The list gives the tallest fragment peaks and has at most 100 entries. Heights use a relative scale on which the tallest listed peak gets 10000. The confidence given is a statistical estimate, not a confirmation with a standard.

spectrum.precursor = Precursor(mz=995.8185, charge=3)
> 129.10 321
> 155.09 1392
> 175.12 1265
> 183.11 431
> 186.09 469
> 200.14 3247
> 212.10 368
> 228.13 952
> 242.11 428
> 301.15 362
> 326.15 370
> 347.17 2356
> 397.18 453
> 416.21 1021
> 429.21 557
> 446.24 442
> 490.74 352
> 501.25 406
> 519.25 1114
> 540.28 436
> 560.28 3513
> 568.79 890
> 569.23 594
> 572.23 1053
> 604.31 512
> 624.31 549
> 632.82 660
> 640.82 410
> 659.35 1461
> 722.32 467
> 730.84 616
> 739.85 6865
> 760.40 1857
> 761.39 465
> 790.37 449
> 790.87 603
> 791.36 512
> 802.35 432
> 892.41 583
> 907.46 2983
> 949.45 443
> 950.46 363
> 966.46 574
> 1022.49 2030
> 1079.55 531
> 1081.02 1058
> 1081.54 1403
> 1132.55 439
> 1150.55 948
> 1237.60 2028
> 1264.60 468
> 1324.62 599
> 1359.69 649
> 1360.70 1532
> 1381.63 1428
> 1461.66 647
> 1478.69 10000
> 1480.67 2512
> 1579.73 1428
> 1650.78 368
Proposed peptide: NLPNNAGDLGLGAGAATPGSSQDFTVNVGDR
Confidence in the match: high, 99%
PTMs: none
Monoisotopic mass: 2984.4224 Da
Mass error: +3.8 ppm
Intensity explained: 75%
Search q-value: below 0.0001
Source protein: Peptidoglycan-associated lipoprotein (pal, P0A3S9)
Protein's organism: Brucella abortus
Order not shown by the fragments: N1-L2, P3-A6, G7-G10, G12-A15, G29-D30
Peak assignments: [(175.12, "y1"), (186.09, "int(NA)"), (200.14, "a2"), (212.10, "int(PN)"), (228.13, "b2"), (242.11, "int(PGS)"), (301.15, "int(GAAT)"), (326.15, "int(PNN)"), (347.17, "y3"), (397.18, "int(PNNA)"), (429.21, "y4-NH3"), (446.24, "y4"), (560.28, "y5"), (569.23, "int(PNNAGD)"), (572.23, "int(PGSSQD)"), (624.31, "b6"), (659.35, "y6"), (730.84, "y14-H2O²⁺"), (739.85, "y14²⁺"), (760.40, "y7"), (790.37, "y15²⁺"), (790.87, "y15²⁺ iso1"), (892.41, "b9-NH3"), (907.46, "y8"), (949.45, "b10-NH3"), (966.46, "b10"), (1022.49, "y9"), (1079.55, "b11"), (1132.55, "y10-H2O"), (1150.55, "y10"), (1237.60, "y11"), (1324.62, "y12"), (1381.63, "y13"), (1461.66, "y14-NH3"), (1478.69, "y14"), (1579.73, "y15"), (1650.78, "y16")]

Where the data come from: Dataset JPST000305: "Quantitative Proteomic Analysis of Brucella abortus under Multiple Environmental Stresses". Origin (species): Brucella abortus. Recorded for this sample: strain: 104-M; material: cells. Digestion enzyme: trypsin. Mass spectrometer used: Q Exactive.